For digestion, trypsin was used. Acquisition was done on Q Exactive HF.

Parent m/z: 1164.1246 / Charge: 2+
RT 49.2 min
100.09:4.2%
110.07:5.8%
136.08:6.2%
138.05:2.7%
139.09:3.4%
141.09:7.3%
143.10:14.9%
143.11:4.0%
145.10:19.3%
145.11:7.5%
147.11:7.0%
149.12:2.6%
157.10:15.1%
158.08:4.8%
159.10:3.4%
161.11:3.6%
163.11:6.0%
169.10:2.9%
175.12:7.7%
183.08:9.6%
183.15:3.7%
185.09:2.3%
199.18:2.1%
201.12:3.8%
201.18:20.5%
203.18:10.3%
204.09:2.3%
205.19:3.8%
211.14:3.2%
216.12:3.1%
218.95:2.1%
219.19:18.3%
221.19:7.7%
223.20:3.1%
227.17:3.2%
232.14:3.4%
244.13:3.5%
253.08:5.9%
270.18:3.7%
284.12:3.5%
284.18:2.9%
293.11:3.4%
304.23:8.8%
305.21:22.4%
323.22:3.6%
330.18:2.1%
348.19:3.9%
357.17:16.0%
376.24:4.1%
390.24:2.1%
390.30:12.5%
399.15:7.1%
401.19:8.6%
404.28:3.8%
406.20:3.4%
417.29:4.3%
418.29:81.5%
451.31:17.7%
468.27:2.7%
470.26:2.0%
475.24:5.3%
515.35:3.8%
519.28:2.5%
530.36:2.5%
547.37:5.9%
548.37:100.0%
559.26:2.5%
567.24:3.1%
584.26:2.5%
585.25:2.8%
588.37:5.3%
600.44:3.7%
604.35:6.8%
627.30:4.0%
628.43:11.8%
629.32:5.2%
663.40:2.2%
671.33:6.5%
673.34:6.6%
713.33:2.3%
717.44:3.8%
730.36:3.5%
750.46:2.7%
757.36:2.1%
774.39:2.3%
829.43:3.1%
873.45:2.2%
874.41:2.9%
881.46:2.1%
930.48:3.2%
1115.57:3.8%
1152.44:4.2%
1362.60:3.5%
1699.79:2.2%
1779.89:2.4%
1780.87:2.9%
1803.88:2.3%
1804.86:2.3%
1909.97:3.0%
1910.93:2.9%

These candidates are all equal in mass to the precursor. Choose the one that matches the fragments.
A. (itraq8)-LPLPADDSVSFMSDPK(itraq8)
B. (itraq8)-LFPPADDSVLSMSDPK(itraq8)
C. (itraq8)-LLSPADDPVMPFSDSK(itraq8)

(itraq8)-LPLPADDSVSFMSDPK(itraq8) (A).

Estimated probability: 0.99
Interpreted peaks: 284.12 -> internal PAD, 305.21 -> cleaved tag, 390.30 -> a1, 399.15 -> internal PADD, 418.29 -> b1, 451.31 -> y1, 515.35 -> b2, 530.36 -> y2-H2O, 548.37 -> y2, 585.25 -> internal PADDSV, 600.44 -> a3, 628.43 -> b3, 663.40 -> y3, 757.36 -> y11-H2O++, 881.46 -> y5, 1115.57 -> y7, 1699.79 -> y13, 1779.89 -> b14, 1909.97 -> y15